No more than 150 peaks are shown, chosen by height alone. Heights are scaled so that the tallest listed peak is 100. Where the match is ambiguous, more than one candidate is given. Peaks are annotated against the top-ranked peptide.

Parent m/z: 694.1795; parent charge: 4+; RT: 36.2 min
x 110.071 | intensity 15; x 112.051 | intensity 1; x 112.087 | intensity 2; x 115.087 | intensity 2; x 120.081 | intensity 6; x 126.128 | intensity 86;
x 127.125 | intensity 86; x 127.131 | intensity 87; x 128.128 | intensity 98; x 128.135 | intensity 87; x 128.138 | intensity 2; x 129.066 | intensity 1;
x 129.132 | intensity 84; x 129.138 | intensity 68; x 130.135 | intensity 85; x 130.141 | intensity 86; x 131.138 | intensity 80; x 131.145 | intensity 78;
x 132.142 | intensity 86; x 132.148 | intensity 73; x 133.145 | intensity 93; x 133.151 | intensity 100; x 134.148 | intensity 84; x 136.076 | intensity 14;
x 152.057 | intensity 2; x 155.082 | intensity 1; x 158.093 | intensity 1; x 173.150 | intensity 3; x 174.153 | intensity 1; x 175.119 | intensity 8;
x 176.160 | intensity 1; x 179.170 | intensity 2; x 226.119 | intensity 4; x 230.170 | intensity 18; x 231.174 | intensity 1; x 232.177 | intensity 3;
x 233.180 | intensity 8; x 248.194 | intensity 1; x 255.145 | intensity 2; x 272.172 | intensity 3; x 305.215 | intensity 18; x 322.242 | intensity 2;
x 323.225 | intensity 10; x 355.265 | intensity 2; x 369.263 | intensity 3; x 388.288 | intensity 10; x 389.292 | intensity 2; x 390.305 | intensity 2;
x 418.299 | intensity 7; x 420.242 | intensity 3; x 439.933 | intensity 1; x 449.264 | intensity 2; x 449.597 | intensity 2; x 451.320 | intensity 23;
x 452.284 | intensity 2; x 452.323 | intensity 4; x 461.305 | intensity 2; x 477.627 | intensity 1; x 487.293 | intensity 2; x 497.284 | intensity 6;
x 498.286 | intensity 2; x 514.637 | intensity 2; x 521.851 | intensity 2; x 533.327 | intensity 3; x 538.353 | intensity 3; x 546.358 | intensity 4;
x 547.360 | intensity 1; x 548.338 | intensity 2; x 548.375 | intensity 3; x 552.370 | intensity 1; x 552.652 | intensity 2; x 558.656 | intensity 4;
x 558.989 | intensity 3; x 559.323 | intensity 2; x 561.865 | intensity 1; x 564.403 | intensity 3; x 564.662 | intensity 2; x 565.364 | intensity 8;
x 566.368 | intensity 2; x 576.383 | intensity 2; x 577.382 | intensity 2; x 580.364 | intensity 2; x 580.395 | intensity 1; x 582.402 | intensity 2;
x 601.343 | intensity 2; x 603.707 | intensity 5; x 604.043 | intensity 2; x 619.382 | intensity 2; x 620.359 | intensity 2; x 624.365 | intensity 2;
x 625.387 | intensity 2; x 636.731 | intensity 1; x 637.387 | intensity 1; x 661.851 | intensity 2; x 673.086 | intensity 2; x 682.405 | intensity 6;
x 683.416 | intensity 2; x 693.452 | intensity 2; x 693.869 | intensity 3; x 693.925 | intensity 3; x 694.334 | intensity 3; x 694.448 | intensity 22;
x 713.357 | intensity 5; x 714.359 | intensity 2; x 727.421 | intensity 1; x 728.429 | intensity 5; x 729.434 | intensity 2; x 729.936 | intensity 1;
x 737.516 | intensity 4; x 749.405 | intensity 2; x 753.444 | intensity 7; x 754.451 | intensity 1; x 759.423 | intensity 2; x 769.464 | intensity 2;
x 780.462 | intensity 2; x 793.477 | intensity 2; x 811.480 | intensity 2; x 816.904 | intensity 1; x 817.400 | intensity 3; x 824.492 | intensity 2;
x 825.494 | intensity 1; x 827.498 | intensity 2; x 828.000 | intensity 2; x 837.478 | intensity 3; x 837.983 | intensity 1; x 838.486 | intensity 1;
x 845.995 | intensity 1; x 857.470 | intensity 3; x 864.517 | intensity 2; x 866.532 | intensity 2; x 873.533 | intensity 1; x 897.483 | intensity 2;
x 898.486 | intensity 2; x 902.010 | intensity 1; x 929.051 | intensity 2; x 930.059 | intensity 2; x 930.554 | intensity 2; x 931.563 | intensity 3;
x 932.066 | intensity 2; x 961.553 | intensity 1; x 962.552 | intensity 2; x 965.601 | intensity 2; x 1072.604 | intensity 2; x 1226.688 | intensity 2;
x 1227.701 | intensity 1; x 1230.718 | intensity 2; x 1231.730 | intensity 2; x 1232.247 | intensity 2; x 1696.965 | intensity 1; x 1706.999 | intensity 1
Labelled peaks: 451.320 -> y1; 538.353 -> y2; 625.387 -> y3; 682.405 -> y4; 753.444 -> y5; 866.532 -> y6; 965.601 -> y7; 737.516 -> b1; 369.263 -> b1^2; 565.364 -> b7^3; 603.707 -> b8^3; 636.731 -> b9^3; 305.215 -> cleaved tag; 126.128 -> reporter ion; 127.125 -> reporter ion; 127.131 -> reporter ion; 128.128 -> reporter ion; 128.135 -> reporter ion; 128.138 -> reporter ion; 129.132 -> reporter ion; 129.138 -> reporter ion; 130.135 -> reporter ion; 130.141 -> reporter ion; 131.138 -> reporter ion; 131.145 -> reporter ion; 132.142 -> reporter ion; 132.148 -> reporter ion; 133.145 -> reporter ion; 133.151 -> reporter ion; 134.148 -> reporter ion; 452.323 -> y1 M+1; 604.043 -> b8^3 M+1; 754.451 -> y5 M+1
Putative IDs:
1) (tmtpro)-K(tmtpro)PQAEK(tmtpro)VDVIAGSSK(tmtpro) (99%)
Mods: a TMTpro tag on the N-terminus, a TMTpro tag on K1, a TMTpro tag on K6 and a TMTpro tag on K15; Theoretical neutral mass: 2772.6856 Da; Intensity explained: 81%; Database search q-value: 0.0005; Source protein: Bromodomain-containing protein 4 (BRD4, O60885); Protein positions: 680-694; Protein's organism: Homo sapiens; Precursor neutral mass: 2772.689 Da; Residues the ladder does not order: P2-V7

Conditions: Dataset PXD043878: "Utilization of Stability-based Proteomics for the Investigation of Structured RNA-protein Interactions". The sample was obtained from Homo sapiens. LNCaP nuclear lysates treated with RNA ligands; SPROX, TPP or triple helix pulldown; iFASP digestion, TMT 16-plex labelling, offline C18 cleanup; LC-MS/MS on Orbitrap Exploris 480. Enzyme: trypsin. Peptides were fragmented with HCD and the spectra were recorded on Orbitrap Exploris 480.